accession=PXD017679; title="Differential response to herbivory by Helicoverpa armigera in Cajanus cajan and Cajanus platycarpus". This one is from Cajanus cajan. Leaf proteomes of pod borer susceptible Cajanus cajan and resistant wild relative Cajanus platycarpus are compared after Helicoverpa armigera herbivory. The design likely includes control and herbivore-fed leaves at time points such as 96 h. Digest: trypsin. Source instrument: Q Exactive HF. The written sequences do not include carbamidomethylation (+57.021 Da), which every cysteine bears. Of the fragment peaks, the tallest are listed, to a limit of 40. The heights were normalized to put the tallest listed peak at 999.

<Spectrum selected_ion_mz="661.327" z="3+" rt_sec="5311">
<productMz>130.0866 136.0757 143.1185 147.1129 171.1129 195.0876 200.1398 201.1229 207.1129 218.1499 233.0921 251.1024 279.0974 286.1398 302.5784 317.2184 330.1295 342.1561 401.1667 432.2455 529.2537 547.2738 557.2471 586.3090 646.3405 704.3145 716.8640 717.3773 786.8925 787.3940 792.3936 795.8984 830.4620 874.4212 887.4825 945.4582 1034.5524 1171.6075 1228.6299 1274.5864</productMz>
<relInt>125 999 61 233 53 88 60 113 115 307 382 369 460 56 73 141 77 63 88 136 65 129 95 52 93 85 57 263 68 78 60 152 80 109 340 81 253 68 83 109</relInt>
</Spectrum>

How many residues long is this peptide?
The peptide is 19 residues long.

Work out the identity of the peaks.
- y_1 +K, 147.1129
- y_2 +A, 218.1499
- y_3 +V, 317.2184
- y_4 +D, 432.2455
- y_5 +D, 547.2738
- y_6 +V, 646.3405
- y_7 +A, 717.3773
- y_8 +I, 830.4620
- y_9 +G, 887.4825
- y_10 +F, 1034.5524
- y_11 +H, 1171.6075
- y_11²⁺, 586.3090
- y_12 +G, 1228.6299
- y_14²⁺ +GF, 716.8640
- y_16²⁺ +GT, 795.8984
- b_2 +YD, 279.0974
- y_1-NH3, 130.0866
- y_2-H2O, 200.1398
- y_2-NH3, 201.1229
- y_16-H2O²⁺, 786.8925
- a_2, 251.1024
- int IG-CO, 143.1185
- int IG, 171.1129
- int GH, 195.0876
- int DIG, 286.1398
- int VDD, 330.1295
- int FGH, 342.1561
- int AVDD, 401.1667
- imm Y, 136.0757
- y_16-H2O²⁺ 13C, 787.3940

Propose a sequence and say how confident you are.
YDIGTGFGHFGIAVDDVAK (prob. 0.99)

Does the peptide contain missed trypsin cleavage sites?
No.

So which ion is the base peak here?
m/z 136.0757: imm Y, the immonium ion of tyrosine.

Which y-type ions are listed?
y1, y2, y3, y4, y5, y6, y7, y8, y9, y10, y11, y12, y14 and y16.